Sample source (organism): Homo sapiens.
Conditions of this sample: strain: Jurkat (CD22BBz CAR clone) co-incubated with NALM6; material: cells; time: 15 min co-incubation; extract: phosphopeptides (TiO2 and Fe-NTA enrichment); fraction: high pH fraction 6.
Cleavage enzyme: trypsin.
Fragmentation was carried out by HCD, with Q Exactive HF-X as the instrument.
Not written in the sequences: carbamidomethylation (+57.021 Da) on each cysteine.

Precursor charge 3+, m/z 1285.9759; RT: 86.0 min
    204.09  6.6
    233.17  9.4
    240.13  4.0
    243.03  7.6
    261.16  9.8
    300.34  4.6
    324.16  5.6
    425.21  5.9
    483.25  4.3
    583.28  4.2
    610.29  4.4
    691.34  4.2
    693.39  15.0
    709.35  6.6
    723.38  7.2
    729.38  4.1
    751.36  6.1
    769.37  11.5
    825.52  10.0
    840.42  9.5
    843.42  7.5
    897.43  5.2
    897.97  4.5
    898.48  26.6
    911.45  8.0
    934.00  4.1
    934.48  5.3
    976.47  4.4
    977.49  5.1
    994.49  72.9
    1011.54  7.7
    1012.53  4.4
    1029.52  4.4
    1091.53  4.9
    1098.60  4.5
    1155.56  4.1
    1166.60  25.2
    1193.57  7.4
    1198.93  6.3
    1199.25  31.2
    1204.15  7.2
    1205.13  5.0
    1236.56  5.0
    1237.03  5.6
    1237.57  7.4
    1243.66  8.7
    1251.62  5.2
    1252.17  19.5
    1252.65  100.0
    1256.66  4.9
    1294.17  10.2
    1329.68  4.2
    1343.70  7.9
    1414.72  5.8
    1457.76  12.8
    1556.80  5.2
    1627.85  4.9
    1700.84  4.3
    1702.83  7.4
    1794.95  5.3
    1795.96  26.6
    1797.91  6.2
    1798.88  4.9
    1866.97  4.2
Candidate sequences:
- IFPPETSASVAAT(+79.97)PPPSTASAPAAVNSSASADK(+4.03)PLSNMK(+4.03) 0.95
Mods: phosphorylation on T13, a SILAC label on K33 and a SILAC label on K39; Chemical formula: C163H256[2H]8N43O60PS; Monoisotopic mass: 3854.8889 Da; Precursor mass error: +4.4 ppm; Share of listed intensity explained: 54%; Backbone bonds with an ion: 16 of 38; From protein: Poly [ADP-ribose] polymerase 1 (PARP1, P09874); Position in protein: 356-394; Protein's organism: Homo sapiens; Neutral mass: 3854.906 Da; Residues the ladder does not order: I1-F2, P3-A8, S9-V10, A11-T13, P14-A19, P22-A23, S28-A29, S30-D32, P34-L35, S36-K39
Interpreted peaks: y(4) = 483.25; y(6) = 693.39; y(7) = 825.52; y(10) = 1098.60; y(12) = 1256.66; y(13) = 1343.70; y(14) = 1457.76; y(14)++ = 729.38; y(15) = 1556.80; y(16) = 1627.85; y(18) = 1795.96; y(18)++ = 898.48; y(19) = 1866.97; y(19)++ = 934.00; y(20)++ = 977.49; y(26)++ = 1252.65; y(37)+++ = 1199.25; b(2) = 261.16; b(8) = 843.42; b(10) = 1029.52; y(26)-H2O++ = 1243.66; y(27)-H3PO4++ = 1294.17; y(28)-H3PO4++ = 1329.68; y(30)-H3PO4++ = 1414.72; y(36)-H3PO4++ = 1700.84; a(2) = 233.17; int(APA) = 240.13; int(PPE) = 324.16; int(PPET) = 425.21; int(PPETSA) = 583.28